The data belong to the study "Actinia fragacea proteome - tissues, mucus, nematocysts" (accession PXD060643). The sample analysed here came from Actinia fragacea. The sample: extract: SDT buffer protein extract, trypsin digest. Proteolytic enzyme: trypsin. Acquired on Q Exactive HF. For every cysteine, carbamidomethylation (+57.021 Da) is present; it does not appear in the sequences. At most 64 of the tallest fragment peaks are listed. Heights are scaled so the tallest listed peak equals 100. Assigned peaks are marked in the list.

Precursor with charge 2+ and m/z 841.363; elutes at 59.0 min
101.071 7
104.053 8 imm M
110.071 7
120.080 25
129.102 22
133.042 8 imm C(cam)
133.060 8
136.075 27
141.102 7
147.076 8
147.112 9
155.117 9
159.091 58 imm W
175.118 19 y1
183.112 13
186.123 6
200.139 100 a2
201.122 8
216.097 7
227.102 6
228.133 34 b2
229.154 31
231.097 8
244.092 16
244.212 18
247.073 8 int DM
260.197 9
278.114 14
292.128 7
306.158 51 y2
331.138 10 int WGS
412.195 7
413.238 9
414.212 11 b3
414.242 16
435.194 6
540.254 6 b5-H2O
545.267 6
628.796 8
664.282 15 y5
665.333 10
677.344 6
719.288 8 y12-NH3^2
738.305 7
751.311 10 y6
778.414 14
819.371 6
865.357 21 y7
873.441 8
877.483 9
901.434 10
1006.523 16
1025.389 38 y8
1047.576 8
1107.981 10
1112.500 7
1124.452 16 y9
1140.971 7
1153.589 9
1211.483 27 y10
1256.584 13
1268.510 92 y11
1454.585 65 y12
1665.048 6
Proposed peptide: NIWGSVCNSGWDMR
Certainty: confident, 99%
Elemental formula: C71H104N22O22S2; Matched intensity: 56%; Bonds covered: 10 of 13; Precursor neutral mass: 1680.711 Da; Order not shown by the fragments: N1-I2, G10-D12